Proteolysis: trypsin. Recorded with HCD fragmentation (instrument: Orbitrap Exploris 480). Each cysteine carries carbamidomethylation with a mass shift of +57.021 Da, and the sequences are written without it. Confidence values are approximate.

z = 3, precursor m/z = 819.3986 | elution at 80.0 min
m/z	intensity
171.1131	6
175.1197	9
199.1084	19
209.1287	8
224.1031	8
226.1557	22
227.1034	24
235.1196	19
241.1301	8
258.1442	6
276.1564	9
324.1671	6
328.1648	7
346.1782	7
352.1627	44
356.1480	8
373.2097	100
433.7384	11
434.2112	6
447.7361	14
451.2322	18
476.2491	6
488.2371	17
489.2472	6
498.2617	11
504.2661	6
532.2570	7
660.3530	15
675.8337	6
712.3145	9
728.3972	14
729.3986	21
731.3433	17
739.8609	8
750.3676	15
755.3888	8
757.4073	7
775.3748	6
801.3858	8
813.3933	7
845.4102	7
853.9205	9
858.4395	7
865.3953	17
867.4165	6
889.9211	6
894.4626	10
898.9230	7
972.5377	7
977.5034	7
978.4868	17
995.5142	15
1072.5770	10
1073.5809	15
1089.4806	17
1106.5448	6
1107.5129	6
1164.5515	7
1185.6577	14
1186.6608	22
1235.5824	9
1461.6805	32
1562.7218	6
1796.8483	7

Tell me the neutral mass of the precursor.
In daltons, 2455.174, from (m/z − 1.00728) × 3.

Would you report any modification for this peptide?
Negative.

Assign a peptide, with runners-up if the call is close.
KPTFWPHTPEEQLDYVDPEK
Confidence: very strong, 99%

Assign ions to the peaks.
- 171.11: internal-PT-CO
- 199.11: internal-PT
- 209.13: b2-NH3
- 226.16: b2
- 227.10: internal-PE
- 235.12: internal-PH
- 258.14: y2-H2O
- 276.16: y2
- 328.16: internal-PTF-H2O
- 346.18: internal-PTF
- 356.15: internal-PEE
- 373.21: y3
- 447.74: b7 2+
- 488.24: y4
- 498.26: b8 2+
- 532.26: internal-PTFW
- 660.35: b5
- 675.83: b11 2+
- 712.31: internal-PEEQLD
- 731.34: y12 2+
- 739.86: b12 2+
- 750.37: y6
- 757.41: b6
- 813.39: prec-H2O 3+
- 845.41: b14-NH3 2+
- 853.92: b14 2+
- 865.40: y7
- 889.92: y15-H2O 2+
- 894.46: b7
- 898.92: y15 2+
- 977.50: b8-H2O
- 978.49: y8
- 995.51: b8
- 1106.54: y9
- 1107.51: y18-NH3 2+
- 1164.55: y19 2+
- 1235.58: y10
- 1461.68: y12
- 1562.72: y13
- 1796.85: y15

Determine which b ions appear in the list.
b2, b5, b6, b7, b8, b11, b12 and b14.

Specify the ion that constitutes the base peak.
Identity of m/z 373.2097: y3 - the last 3 residues (PEK), charge 1+.

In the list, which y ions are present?
y2, y3, y4, y6, y7, y8, y9, y10, y12, y13, y15 and y19.

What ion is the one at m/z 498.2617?
m/z 498.2617 is assigned as b8 2+, that is, the first 8 residues (KPTFWPHT), charge 2+.